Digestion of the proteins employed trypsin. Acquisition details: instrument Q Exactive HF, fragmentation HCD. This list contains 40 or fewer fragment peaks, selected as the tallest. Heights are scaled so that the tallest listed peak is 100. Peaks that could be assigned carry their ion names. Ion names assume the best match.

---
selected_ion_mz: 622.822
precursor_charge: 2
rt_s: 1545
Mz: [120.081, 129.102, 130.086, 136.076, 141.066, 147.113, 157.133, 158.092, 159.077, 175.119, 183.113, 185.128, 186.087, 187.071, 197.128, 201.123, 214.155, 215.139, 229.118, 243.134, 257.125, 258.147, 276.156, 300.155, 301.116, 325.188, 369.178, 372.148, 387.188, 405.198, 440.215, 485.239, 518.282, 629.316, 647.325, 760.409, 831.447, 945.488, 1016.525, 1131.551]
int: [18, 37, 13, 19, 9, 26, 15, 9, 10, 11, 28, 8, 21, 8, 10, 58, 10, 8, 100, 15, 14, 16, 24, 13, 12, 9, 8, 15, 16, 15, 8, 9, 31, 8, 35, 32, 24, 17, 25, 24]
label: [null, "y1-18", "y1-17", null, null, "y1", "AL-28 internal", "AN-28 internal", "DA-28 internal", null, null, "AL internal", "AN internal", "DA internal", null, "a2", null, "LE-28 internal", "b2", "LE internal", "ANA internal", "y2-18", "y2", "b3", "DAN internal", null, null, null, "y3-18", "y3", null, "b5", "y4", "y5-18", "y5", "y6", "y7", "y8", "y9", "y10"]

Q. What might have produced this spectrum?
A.
  IDANALELEEK (prob. 99%)

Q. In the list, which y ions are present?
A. y1, y2, y3, y4, y5, y6, y7, y8, y9 and y10.

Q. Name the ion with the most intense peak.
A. The signal at m/z 229.118 is annotated b2: the first 2 residues (ID), charge 1+.

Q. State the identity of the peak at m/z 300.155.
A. The ion observed at m/z 300.155 is b3. It represents the first 3 residues (IDA), charge 1+.

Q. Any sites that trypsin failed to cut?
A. No missed sites.